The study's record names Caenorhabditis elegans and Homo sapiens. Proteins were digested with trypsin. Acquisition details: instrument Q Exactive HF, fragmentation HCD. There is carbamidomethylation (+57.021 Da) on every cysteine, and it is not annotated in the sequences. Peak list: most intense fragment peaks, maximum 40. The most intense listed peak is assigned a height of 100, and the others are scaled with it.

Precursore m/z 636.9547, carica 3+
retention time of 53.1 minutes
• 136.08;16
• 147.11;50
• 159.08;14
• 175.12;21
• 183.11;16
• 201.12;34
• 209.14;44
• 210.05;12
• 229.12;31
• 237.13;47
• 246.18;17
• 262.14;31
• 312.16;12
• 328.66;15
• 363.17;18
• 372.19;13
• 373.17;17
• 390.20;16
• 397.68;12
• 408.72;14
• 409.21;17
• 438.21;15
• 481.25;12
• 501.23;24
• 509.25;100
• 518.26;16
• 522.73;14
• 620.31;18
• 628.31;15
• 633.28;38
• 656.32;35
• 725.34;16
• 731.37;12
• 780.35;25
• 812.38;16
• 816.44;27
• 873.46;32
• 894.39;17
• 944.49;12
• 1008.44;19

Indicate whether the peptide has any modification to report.
No modification to report.

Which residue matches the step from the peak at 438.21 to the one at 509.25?
The interval measures 71.04 and matches alanine (A), residue mass 71.04.

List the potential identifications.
{"HVSGGAFSSANNFDQQDK": "almost certain"}

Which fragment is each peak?
147.11  y1
159.08  int. SA
209.14  a2
237.13  b2
262.14  y2
328.66  b7++
372.19  y3-H2O
373.17  y3-NH3
390.20  y3
438.21  b5
481.25  a6
501.23  y4-NH3
509.25  b6
518.26  y4
633.28  y5
656.32  b7
725.34  b8-H2O
780.35  y6
812.38  b9-H2O
1008.44  y8

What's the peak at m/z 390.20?
m/z 390.20 is y3: the last 3 residues (QDK), charge 1+.